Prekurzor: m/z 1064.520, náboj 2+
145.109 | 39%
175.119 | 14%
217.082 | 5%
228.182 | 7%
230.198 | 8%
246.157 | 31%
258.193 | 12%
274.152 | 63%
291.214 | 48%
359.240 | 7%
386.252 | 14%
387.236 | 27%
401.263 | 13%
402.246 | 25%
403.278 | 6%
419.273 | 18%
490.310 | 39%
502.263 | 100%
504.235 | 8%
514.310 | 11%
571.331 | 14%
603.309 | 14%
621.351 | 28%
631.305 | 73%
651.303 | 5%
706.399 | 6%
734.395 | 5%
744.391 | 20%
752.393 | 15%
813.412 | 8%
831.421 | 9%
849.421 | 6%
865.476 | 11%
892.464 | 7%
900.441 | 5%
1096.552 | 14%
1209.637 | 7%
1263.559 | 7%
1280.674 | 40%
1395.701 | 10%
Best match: [+144.1021]-EIDELSSETDLMMAQK[+144.1021] (prob. 0.99)
Formula: C83[13C]6H150N20[15N]2O33S2 | Intensity explained: 75% | Backbone bonds with an ion: 12 of 15 | Neutral mass: 2127.025 Da
What each peak is: y1 at 291.214 | y2 at 419.273 | y3 at 490.310 | y4 at 621.351 | y5 at 752.393 | y6 at 865.476 | b1 at 274.152 | b2 at 387.236 | b3 at 502.263 | b4 at 631.305 | b5 at 744.391 | b6 at 831.421 | y2-H2O at 401.263 | y2-NH3 at 402.246 | b6-H2O at 813.412 | b7-H2O at 900.441 | a1 at 246.157 | a2 at 359.240 | a4 at 603.309 | internal SE at 217.082 | intact tag at 145.109

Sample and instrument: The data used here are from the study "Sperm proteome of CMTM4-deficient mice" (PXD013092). In terms of species, the sample is from Mus musculus. enzyme=trypsin. The instrument was Q Exactive.